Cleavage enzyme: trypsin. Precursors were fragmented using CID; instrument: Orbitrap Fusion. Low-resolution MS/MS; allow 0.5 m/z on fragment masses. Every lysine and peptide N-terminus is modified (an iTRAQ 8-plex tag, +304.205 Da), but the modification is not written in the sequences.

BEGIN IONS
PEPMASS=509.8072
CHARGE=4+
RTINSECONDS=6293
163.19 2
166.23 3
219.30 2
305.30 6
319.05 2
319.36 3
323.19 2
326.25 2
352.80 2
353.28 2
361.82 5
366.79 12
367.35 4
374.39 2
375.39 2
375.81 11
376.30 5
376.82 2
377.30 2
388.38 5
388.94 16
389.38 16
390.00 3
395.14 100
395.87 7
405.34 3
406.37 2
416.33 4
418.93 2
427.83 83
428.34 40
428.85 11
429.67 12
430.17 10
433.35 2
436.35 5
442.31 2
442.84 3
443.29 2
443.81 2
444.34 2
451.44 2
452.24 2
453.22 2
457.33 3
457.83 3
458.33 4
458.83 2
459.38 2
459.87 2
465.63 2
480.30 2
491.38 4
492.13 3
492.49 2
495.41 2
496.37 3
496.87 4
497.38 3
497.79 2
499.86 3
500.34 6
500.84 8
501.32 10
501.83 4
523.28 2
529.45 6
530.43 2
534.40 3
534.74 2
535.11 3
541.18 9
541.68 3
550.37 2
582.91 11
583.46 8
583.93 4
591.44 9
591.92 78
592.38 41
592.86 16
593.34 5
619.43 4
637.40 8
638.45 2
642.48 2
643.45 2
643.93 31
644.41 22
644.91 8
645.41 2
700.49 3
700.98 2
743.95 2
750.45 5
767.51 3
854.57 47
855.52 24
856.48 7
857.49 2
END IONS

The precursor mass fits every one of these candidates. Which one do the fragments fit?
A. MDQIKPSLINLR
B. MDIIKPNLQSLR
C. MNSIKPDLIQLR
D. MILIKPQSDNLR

C. Matched b and y ions by option: 6 for A, 7 for B, 16 for C and 6 for D.

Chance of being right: 99%
What each peak is: y3 at 416.33 | y4 at 529.45 | y7 at 854.57 | y7++ at 427.83 | y8++ at 643.93 | y8+++ at 429.67 | b1 at 436.35 | b2 at 550.37 | b3 at 637.40 | b4 at 750.45 | b4++ at 375.81 | b5++ at 591.92 | y4 13C at 530.43 | b3 13C at 638.45 | y7 13C at 855.52